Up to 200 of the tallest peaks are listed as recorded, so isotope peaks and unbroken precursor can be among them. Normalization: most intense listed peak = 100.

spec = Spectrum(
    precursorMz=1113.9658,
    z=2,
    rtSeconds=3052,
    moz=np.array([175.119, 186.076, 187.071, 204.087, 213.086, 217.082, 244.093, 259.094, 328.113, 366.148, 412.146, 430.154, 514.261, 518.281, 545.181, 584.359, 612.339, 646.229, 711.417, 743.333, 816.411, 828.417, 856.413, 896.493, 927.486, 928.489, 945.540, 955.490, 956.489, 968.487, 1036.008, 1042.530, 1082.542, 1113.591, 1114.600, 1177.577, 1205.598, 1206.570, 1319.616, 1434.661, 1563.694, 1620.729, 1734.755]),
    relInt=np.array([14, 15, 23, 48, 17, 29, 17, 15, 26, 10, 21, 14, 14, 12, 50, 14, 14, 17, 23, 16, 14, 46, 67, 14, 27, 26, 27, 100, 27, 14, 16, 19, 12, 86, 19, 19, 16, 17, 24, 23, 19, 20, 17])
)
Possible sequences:
#1 EDIRDNIVSYNDEGGGEEDT 99%
Mods: none; Precursor error: -1.2 ppm; Share of listed intensity explained: 52%; Bond coverage: 11 of 19; Observed mass: 2225.917 Da; Cleavage: one end was not made by the enzyme
Peak labels: 514.261 b4+ | 743.333 b6+ | 856.413 b7+ | 955.490 b8+ | 1042.530 b9+ | 1205.598 b10+ | 1319.616 b11+ | 1434.661 b12+ | 1563.694 b13+ | 1620.729 b14+ | 1734.755 b16+ | 646.229 y7-H2O+ | 217.082 a2+ | 828.417 a7+ | 927.486 a8+ | 187.071 int EG | 244.093 int EGG | 259.094 int EE | 928.489 a8+ isotope | 956.489 b8+ isotope

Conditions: Sample origin: Homo sapiens. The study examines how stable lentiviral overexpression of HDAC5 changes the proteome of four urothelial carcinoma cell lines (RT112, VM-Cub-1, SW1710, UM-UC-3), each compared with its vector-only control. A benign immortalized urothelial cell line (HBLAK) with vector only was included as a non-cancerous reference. Conditions of this sample: strain: SW1710; material: cultured cells; genotype: HDAC5 overexpression (lentiviral); health: urothelial carcinoma; medium: DMEM GlutaMAX with 10% fetal calf serum. For digestion, trypsin was used. Fragment spectra were generated by HCD and measured on Q Exactive.